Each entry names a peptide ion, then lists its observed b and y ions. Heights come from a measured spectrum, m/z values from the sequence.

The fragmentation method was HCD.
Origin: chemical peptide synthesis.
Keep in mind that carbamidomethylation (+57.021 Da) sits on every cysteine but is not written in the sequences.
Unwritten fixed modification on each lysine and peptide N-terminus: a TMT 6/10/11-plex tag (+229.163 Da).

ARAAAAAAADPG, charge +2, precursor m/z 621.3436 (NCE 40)
173.09/100 (y2)
288.12/11 (y3)
301.21/1 (b1)
371.23/14 (b6++)
406.75/36 (b7++)
442.27/40 (b8++)
457.31/4 (b2)
477.79/16 (b9++)
535.30/63 (b10++)
599.38/1 (b4)
670.42/4 (b5)
741.46/8 (b6)
812.49/12 (b7)
883.53/11 (b8)
954.57/5 (b9)
1069.60/25 (b10)

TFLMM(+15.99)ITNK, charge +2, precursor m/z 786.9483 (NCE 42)
331.22/86 (b1)
376.28/55 (y1)
478.29/77 (b2)
490.32/38 (y2)
591.37/100 (y3)
704.45/14 (y4)
722.41/33 (b4)
869.45/3 (b5)
982.53/1 (y6)

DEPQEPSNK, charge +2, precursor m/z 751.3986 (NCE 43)
345.20/84 (b1)
376.28/28 (y1)
474.24/77 (b2)
490.32/15 (y2)
571.29/7 (b3)
577.35/7 (y3)
674.40/100 (y4)
699.35/21 (b4)
803.45/13 (y5)
828.39/39 (b5)
1028.56/29 (y7)

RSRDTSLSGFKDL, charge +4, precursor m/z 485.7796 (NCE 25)
132.10/9 (y1)
247.13/22 (y2)
248.82/5 (b4+++)
311.51/2 (b6+++)
349.20/4 (b7+++)
372.72/3 (b4++)
376.23/2 (y4++)
378.21/9 (b8+++)
397.22/11 (b9+++)
404.74/2 (y5++)
446.24/13 (b10+++)
448.26/5 (y6++)
523.30/6 (b7++)
565.33/100 (b11+++)
566.82/5 (b8++)
595.33/33 (b9++)
603.67/68 (b12+++)
668.86/3 (b10++)
751.46/3 (y4)
808.48/3 (y5)

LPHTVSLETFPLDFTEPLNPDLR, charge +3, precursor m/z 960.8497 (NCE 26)
175.12/4 (y1)
288.20/31 (y2)
339.71/8 (b4++)
343.25/8 (b1)
389.24/15 (b5++)
412.73/8 (y7++)
432.76/15 (b6++)
489.30/8 (b7++)
500.28/42 (y4)
553.82/65 (b8++)
577.37/6 (b3)
604.35/88 (b9++)
614.33/12 (y5)
677.88/38 (b10++)
726.41/17 (b11++)
727.41/6 (y6)
763.90/60 (y13++)
777.48/12 (b5)
782.95/8 (b12++)
824.46/100 (y7)
837.43/17 (y14++)
840.46/50 (b13++)
864.51/4 (b6)
914.00/19 (b14++)
953.51/29 (y8)
964.52/10 (b15++)
977.60/6 (b7)
1029.04/27 (b16++)
1054.55/38 (y9)
1106.64/10 (b8)
1134.11/2 (b18++)
1191.13/4 (b19++)
1201.62/19 (y10)
1207.69/12 (b9)
1316.65/17 (y11)
1354.76/35 (b10)
1429.73/8 (y12)
1526.78/58 (y13)
1673.85/4 (y14)